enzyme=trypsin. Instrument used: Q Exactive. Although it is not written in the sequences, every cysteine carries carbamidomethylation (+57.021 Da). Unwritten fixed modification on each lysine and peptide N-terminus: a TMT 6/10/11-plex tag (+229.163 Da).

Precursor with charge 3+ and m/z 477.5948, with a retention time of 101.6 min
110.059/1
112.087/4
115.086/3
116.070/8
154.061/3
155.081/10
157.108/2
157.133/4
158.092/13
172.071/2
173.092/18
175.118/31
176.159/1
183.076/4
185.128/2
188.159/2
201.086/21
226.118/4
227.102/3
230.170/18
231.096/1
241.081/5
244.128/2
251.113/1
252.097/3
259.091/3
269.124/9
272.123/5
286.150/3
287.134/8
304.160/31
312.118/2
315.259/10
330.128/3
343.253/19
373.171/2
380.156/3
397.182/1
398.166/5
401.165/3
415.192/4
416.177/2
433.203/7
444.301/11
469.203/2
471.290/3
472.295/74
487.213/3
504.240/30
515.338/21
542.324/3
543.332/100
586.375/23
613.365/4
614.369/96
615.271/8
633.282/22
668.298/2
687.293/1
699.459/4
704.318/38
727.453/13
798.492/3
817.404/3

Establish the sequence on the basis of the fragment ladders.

Taking the precursor at m/z 477.5948 with its charge of 3+, we get a neutral mass of 1429.763 Da.

y series, C-terminal end first, starting from the mass of water plus a proton (19.018):
y1 175.118: +156.100 = R
y2 304.160: +129.042 = E
y3 433.203: +129.043 = E
y4 504.240: +71.037 = A
y5 633.282: +129.042 = E
y6 704.318: +71.036 = A
y7 817.404: +113.086 = L/I
Delta mass, final y ion to intact peptide (MH+): 613.37 = an unresolved gap

The b series is read from the N-terminus and starts from a proton (1.007):
b1 343.253: +342.246 = L/I with the terminal +229.16
b2 472.295: +129.042 = E
b3 543.332: +71.037 = A
b4 614.369: +71.037 = A
b5 727.453: +113.084 = L/I
b6 798.492: +71.039 = A

The peptide that matches is LEAAIAEAEER, with a calculated mass of 1429.762 Da. The steps do not tell L from I, so the letters chosen there are not shown by the ladders.

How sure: very strong, 99%
Annotated peaks: {"112.087": "Imm-R-NH3", "157.108": "y1-H2O", "157.133": "internal AI-CO", "158.092": "y1-NH3", "173.092": "internal EA-CO", "175.118": "y1", "183.076": "internal EA-H2O", "185.128": "internal AI", "201.086": "internal EA", "230.170": "cleaved tag", "231.096": "internal EE-CO", "241.081": "internal EE-H2O", "259.091": "internal EE", "272.123": "internal EAA", "286.150": "y2-H2O", "287.134": "y2-NH3", "304.160": "y2", "312.118": "internal EAE-H2O", "315.259": "a1", "330.128": "internal EAE", "343.253": "b1", "401.165": "internal AEAE", "415.192": "y3-H2O", "416.177": "y3-NH3", "433.203": "y3", "444.301": "a2", "472.295": "b2", "487.213": "y4-NH3", "504.240": "y4", "515.338": "a3", "543.332": "b3", "586.375": "a4", "614.369": "b4", "615.271": "y5-H2O", "633.282": "y5", "687.293": "y6-NH3", "699.459": "a5", "704.318": "y6", "727.453": "b5", "798.492": "b6", "817.404": "y7"}